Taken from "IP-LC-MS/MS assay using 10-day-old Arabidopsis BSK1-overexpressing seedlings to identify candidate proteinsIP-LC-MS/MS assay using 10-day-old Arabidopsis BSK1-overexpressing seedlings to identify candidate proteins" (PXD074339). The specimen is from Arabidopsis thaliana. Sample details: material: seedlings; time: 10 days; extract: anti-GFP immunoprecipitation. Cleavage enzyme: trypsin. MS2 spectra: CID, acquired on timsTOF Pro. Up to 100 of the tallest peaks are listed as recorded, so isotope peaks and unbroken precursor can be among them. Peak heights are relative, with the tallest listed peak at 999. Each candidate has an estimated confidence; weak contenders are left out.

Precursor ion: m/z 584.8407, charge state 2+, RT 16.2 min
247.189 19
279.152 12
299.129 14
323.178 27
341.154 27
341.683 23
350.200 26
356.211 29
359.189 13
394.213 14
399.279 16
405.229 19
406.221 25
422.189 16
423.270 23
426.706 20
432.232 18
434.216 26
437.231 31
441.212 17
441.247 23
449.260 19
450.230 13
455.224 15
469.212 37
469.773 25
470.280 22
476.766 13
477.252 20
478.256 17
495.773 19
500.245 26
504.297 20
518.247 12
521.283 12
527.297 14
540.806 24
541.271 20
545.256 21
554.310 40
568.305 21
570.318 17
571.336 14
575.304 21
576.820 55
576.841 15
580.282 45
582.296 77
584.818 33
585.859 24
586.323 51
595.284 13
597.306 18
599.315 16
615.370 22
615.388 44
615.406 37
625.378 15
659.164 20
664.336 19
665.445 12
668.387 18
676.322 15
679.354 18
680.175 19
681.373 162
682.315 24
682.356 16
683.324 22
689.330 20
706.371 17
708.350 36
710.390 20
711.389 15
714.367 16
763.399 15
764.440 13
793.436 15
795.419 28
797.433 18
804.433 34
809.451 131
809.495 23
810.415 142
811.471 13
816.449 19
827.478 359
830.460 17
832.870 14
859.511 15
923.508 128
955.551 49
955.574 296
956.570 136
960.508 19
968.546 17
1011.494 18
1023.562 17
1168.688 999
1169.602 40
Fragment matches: [(341.683, "b6^2+"), (405.229, "y7-H2O^2+"), (469.212, "int(PDQQ)"), (469.773, "y8-NH3^2+"), (470.280, "y8-NH3^2+ isotope"), (582.296, "int(PDQQL)"), (615.388, "y5"), (664.336, "b6-H2O"), (682.356, "b6"), (809.451, "y7-H2O"), (810.415, "b7"), (827.478, "y7"), (923.508, "b8"), (955.551, "y8")]
Proposed sequence: (cam)-GVKPDQQLVK
Assignment confidence: tentative, 50%
Other contenders: GVK(cam)PDQQLVK [speculative, 5%]